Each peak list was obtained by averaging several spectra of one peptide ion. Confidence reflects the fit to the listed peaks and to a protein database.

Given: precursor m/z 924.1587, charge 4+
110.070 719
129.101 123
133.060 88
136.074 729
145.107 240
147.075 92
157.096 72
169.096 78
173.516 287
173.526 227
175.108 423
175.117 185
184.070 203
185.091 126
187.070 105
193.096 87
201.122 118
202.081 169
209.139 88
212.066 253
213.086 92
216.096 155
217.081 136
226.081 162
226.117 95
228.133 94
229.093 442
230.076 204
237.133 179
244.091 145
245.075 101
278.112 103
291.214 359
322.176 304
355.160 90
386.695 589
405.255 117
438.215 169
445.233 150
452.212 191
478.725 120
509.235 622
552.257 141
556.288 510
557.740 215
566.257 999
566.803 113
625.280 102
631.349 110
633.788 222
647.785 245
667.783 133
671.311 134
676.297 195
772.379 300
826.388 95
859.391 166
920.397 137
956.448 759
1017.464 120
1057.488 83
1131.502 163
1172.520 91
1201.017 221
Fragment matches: 175.117 -> y1 +R, 556.288 -> y4 +FFS, 671.311 -> y5 +D, 859.391 -> y7 +ST, 956.448 -> y8 +P, 478.725 -> y8++, 1057.488 -> y9 +T, 772.379 -> b5, 386.695 -> b5++, 452.212 -> b6++ +M, 1017.464 -> b7 +N, 509.235 -> b7++, 1131.502 -> b8 +N, 566.257 -> b8++, 647.785 -> b9++ +Y, 676.297 -> b10++ +G, 557.740 -> b8-NH3++, 667.783 -> b10-NH3++, 157.096 -> int PS-CO, 185.091 -> int PS, 201.122 -> int TV, 202.081 -> int DN-CO, 209.139 -> int VH-CO, 216.096 -> int NT, 217.081 -> int TD, 226.081 -> int EN-H2O, 229.093 -> int NN, 230.076 -> int DN, 237.133 -> int VH, 244.091 -> int EN, 278.112 -> int NY, 110.070 -> immonium H, 136.074 -> immonium Y, 145.107 -> cleaved tag
Assignment: [iTRAQ4plex]-RENNNMNNYGYDDNTVHVNNNTPSTDFFSR (probable)
Chemical formula: C151[13C]3H225N48[15N]O56S | Monoisotopic mass: 3692.6056 Da | Share of listed intensity explained: 67%

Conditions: The sample was obtained from Plasmodium falciparum. Dissociation method: HCD.